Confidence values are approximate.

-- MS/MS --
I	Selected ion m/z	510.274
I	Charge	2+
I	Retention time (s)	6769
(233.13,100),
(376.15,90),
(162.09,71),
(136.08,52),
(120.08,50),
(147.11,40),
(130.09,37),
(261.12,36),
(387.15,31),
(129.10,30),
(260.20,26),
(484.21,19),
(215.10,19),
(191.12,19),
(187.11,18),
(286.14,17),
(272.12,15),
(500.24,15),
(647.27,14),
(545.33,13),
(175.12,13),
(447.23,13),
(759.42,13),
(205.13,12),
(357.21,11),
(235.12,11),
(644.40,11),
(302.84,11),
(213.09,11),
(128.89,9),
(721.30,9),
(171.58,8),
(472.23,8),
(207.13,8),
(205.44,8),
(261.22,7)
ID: (+26.02)-YADVGDIIK
Match probability: 0.85
Runners-up: none found
Matched intensity: 72%
Backbone bonds with an ion: 6 of 8
From protein: Large ribosomal subunit protein uL14 (rplN, B4F1J4)
Location: 32-40
Protein's organism: Proteus mirabilis
Residues the ladder does not order: Y1-A2, G5-D6
Explained peaks: 129.10 is y1-H2O; 130.09 is y1-NH3; 136.08 is Y immonium; 147.11 is y1; 162.09 is a1; 187.11 is internal DV-CO; 215.10 is internal DV; 233.13 is a2; 260.20 is y2; 261.12 is b2; 272.12 is internal DVG; 286.14 is internal ADV; 376.15 is b3; 387.15 is internal DVGD; 545.33 is y5; 644.40 is y6; 647.27 is b6; 759.42 is y7

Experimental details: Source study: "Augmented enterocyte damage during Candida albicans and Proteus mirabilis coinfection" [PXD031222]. Species in the dataset: Candida albicans and Proteus mirabilis HI4320. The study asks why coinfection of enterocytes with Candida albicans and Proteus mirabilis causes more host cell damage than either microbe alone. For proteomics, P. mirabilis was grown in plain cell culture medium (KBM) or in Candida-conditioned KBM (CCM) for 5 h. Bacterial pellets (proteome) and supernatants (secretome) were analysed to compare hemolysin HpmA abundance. Sample details: strain: HI4320; medium: KBM cell culture medium; treatment: none (unconditioned medium); time: 5 h. Enzyme used for proteolysis: trypsin. The peptides were measured on Q Exactive HF.